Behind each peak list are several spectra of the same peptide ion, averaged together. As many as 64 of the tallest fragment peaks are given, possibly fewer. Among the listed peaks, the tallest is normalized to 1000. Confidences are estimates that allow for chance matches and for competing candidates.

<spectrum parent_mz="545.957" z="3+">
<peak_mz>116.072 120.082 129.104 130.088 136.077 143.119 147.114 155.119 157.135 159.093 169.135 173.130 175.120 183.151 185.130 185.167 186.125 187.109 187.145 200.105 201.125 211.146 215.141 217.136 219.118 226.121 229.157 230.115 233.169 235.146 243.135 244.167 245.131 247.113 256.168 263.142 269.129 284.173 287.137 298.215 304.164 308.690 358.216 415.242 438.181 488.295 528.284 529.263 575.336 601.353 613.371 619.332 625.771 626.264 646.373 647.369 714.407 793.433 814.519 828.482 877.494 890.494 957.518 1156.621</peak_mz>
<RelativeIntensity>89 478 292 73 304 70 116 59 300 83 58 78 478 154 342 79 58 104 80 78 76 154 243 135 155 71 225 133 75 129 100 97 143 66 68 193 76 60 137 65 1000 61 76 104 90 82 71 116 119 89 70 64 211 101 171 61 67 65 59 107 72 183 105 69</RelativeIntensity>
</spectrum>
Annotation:
| m/z | ion |
|---|---|
| 175.120 | y1 |
| 575.336 | y4 |
| 646.373 | y5 |
| 890.494 | y7 |
| 247.113 | b2 |
| 219.118 | a2 |
| 120.082 | imm F |
| 159.093 | imm W |
| 647.369 | y5 isotope |
Sequence: M(ox)VELKEPFATLWR (0.99)
Modifications: oxidation on M1
Backbone bonds with an ion: 5 of 12
Residues the ladder does not order: M1-V2, E3-E6, P7-F8, T10-W12

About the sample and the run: This one is from Escherichia coli. Fragment ions were generated by HCD.